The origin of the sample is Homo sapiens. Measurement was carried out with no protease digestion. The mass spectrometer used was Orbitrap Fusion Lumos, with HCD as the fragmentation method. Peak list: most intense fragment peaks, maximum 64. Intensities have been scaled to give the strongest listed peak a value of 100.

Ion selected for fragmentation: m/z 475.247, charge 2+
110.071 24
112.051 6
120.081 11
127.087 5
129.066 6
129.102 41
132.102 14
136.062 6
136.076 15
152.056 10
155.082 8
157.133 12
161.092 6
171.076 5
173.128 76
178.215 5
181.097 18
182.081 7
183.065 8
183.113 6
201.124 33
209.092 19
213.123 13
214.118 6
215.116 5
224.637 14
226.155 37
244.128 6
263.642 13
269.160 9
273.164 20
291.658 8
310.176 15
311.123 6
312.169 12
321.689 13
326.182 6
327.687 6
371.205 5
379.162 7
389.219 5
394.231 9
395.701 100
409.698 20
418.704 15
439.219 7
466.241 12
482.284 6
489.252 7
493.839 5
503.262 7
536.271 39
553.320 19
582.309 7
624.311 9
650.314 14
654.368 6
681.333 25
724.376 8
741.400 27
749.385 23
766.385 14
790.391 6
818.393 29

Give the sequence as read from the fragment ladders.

The precursor at m/z 475.247, charge 2+, has a neutral mass of 948.479 Da.

Stepping through the y ions from the C-terminus, beginning from water plus a proton (19.018):
y1 132.102: +113.084 = L/I
y2 269.160: +137.058 = H
y3 326.182: +57.022 = G
y4 482.284: +156.102 = R
y5 553.320: +71.036 = A
y6 654.368: +101.048 = T
y7 741.400: +87.032 = S
Difference between MH+ and the last y ion: 208.09 = perhaps A + H (order unknown)

b ladder, read from the N-terminal end, beginning with a proton (1.007):
b2 209.092: +208.085 = perhaps A + H (order unknown)
b? 624.311: +415.219 = a gap, left open
b? 681.333: +57.022 = G
b? 818.393: +137.060 = H
What remains between the final b ion and the whole peptide (MH+, less water)? 113.08 = L/I

That gives (208.085 Da)STARGHL; these steps do not settle the rest. Each L may be isoleucine.

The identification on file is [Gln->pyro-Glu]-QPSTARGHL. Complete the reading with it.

- [Gln->pyro-Glu]-QP: calculated 208.085, observed 208.085
Whole peptide: calculated 948.478 Da, measured 948.479.

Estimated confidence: 99%
Ion assignments: y1 (132.102), y2 (269.160), y3 (326.182), y4 (482.284), y5 (553.320), y6 (654.368), y6²⁺ (327.687), y7 (741.400), y7²⁺ (371.205), b2 (209.092), b6 (624.311), b7 (681.333), b8 (818.393), b8²⁺ (409.698), y7-NH3 (724.376), b4-H2O (379.162), a2 (181.097), a8 (790.391), prec-H2O²⁺ (466.241), imm H (110.071)